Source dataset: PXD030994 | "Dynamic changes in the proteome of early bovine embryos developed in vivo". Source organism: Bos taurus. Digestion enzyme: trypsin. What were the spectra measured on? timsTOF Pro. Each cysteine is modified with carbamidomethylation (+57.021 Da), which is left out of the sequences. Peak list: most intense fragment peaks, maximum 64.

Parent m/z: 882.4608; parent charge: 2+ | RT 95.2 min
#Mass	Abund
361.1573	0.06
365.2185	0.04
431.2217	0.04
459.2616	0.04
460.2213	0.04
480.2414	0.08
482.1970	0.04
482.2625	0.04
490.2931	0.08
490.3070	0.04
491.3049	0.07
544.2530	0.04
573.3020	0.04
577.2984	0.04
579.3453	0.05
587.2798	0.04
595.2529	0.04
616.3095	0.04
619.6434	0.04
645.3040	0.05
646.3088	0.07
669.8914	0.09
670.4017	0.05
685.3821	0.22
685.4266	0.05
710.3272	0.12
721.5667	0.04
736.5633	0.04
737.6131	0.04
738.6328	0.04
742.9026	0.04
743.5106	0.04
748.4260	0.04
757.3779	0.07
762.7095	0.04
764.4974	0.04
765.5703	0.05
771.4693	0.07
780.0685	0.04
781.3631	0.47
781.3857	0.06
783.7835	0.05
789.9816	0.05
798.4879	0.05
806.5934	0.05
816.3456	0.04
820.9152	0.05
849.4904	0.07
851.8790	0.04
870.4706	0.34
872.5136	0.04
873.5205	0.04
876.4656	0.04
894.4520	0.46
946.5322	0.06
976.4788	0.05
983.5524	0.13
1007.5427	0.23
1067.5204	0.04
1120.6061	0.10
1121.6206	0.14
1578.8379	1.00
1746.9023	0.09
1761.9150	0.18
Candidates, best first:
* GQPFDVLLIATEEGFK 0.90
Mods: none; Chemical formula: C82H126N18O25; Calculated monoisotopic mass: 1762.9142 Da; Mass error: -4.0 ppm; Matched intensity: 50%; Bonds covered: 7 of 15; Observed mass: 1762.907 Da
Identified fragments: y4+ at 480.2414, y6+ at 710.3272, b7+ at 757.3779, y7+ at 781.3631, b8+ at 870.4706, y8+ at 894.4520, b9+ at 983.5524, y9+ at 1007.5427, y10+ at 1120.6061, y14+ at 1578.8379